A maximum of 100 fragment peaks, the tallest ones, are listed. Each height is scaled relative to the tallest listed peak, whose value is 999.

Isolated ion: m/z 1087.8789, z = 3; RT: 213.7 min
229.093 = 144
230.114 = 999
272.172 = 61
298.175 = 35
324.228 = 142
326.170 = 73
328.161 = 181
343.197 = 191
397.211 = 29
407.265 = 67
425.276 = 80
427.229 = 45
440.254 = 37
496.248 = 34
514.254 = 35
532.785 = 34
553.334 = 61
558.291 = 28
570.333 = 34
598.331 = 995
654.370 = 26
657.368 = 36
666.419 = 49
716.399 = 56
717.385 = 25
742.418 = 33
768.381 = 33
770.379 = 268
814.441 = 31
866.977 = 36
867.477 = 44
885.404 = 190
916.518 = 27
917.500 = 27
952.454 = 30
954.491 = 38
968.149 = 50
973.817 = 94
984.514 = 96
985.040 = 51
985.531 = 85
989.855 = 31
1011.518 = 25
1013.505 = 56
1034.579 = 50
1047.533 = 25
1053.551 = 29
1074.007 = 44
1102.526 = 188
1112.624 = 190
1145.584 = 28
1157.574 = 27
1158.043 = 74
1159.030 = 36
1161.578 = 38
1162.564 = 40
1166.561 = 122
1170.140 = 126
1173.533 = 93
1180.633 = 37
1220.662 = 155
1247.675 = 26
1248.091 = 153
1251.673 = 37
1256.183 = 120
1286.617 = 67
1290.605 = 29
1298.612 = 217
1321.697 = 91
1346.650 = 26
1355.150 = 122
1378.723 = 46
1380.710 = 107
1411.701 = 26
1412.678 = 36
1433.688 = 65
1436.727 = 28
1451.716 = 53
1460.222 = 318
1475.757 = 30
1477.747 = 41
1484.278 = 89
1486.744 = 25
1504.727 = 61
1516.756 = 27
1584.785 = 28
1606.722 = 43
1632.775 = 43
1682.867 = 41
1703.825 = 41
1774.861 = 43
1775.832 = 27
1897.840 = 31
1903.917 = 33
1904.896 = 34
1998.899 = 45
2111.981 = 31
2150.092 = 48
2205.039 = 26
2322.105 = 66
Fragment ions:
- 230.114: b2
- 272.172: y2
- 324.228: int. IPI
- 326.170: b3-NH3
- 343.197: b3
- 425.276: int. PILT
- 440.254: b4
- 553.334: b5
- 598.331: y5
- 666.419: b6
- 716.399: int. PILTYQ
- 770.379: y7
- 885.404: y8
- 952.454: y17++
- 973.817: y27+++
- 1011.518: y28+++
- 1013.505: y9
- 1074.007: y20++
- 1102.526: y21++
- 1158.043: y22-NH3++
- 1166.561: y22++
- 1173.533: y10
- 1248.091: y23++
- 1286.617: y11
- 1298.612: y24++
- 1346.650: y25-NH3++
- 1355.150: y25++
- 1411.701: y26++
- 1433.688: y12
- 1451.716: y27-NH3++
- 1460.222: y27++
- 1486.744: b28-H2O++
- 1504.727: y13
- 1516.756: y28++
- 1632.775: y14
- 1703.825: y15
- 1774.861: y16
- 1903.917: y17
What it could be:
- TQIPILTYQGGSVEAAQAFLC(+57.02)KN(+0.98)GDPQTPR | confident
PTMs: carbamidomethylation on C21 and deamidation on N23
Formula: C142H225N39O47S
Calculated monoisotopic mass: 3260.6136 Da
Bonds covered: 22 of 29
Taxon: Homo sapiens
Order taken from the database: T1-Q2, G11-V13, G24-D25, P26-T28, P29-R30

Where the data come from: Sample from Homo sapiens. Enzymatic digestion was performed using trypsin. These are HCD spectra.